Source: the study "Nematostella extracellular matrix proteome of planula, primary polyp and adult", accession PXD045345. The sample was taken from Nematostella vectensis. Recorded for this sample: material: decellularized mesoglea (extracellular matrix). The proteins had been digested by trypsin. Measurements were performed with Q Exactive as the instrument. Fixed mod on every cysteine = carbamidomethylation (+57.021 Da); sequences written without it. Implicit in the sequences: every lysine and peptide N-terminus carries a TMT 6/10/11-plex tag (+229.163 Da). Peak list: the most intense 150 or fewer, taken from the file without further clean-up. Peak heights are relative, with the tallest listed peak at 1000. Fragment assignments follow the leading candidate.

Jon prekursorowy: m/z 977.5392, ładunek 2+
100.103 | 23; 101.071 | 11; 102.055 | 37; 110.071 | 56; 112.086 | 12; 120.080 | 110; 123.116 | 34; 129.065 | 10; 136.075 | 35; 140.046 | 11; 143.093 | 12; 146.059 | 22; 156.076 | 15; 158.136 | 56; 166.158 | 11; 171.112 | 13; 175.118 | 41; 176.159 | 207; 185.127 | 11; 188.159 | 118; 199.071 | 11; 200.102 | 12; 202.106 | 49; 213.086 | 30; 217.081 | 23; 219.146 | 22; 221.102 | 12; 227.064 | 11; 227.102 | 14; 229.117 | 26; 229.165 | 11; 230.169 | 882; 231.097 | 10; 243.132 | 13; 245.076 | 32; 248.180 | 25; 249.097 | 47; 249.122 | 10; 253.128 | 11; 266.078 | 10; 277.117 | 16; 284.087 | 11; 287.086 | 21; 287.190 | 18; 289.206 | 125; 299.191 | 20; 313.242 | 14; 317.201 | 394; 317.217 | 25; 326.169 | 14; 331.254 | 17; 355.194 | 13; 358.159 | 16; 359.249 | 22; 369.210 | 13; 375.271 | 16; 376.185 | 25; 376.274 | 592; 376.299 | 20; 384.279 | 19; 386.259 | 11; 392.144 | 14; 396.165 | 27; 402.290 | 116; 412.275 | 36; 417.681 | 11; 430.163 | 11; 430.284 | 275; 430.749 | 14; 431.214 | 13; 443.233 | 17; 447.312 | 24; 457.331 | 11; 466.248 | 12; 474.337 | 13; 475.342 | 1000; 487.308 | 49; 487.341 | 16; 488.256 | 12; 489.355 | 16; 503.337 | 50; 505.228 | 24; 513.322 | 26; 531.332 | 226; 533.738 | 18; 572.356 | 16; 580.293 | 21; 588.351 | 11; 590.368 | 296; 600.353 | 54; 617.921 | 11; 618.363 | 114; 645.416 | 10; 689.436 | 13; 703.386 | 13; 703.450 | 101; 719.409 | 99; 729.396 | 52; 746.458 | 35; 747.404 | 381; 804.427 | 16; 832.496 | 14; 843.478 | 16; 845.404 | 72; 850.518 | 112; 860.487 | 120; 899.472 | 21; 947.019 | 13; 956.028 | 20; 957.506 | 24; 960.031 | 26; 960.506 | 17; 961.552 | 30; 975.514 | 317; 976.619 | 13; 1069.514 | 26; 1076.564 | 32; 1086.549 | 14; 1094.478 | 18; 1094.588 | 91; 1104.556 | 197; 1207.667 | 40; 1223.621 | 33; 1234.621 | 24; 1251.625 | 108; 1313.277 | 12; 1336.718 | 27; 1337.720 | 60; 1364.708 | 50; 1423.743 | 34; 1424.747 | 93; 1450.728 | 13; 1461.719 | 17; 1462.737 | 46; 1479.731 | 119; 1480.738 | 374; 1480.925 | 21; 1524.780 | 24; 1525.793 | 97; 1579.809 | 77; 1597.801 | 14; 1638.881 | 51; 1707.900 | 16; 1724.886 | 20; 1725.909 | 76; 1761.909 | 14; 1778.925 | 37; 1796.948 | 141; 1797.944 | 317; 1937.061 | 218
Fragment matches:
y1 +K	376.274
y2 +V	475.342
y3 +D	590.368
y4 +I	703.450
y5 +F	850.518
y7 +DE	1094.588
y8 +I	1207.667
y9 +E	1336.718
y10 +S	1423.743
y11 +T	1524.780
b1 +S	317.201
b2 +L	430.284
b3 +T	531.332
b4 +S	618.363
b5 +E	747.404
b6 +I	860.487
b7 +D	975.514
b8 +E	1104.556
b9 +F	1251.625
b10 +I	1364.708
b11 +D	1479.731
y1-NH3	359.249
y2-H2O	457.331
y3-H2O	572.356
y6-H2O	961.552
b2-H2O	412.275
b3-H2O	513.322
b4-H2O	600.353
b5-H2O	729.396
b7-H2O	957.506
b8-H2O	1086.549
b11-H2O	1461.719
a1	289.206
a2	402.290
a3	503.337
a5	719.409
a6	832.496
a8	1076.564
a9	1223.621
SE-H2O internal	199.071
SE internal	217.081
DE-H2O internal	227.064
ID internal	229.117
EI internal	243.132
DE internal	245.076
EF-CO internal	249.122
EF internal	277.117
EID internal	358.159
FID internal	376.185
DEF internal	392.144
LTSE internal	431.214
IDEF internal	505.228
Imm-E	102.055
Imm-F	120.080
cleaved tag	230.169
Shortlist: {"SLTSEIDEFIDVK": 0.99}
Precursor mass error: -3.8 ppm | Matched intensity: 65% | Bonds covered: 12 of 12 | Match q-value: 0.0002 | Precursor neutral mass: 1953.064 Da | Residues the ladder does not order: none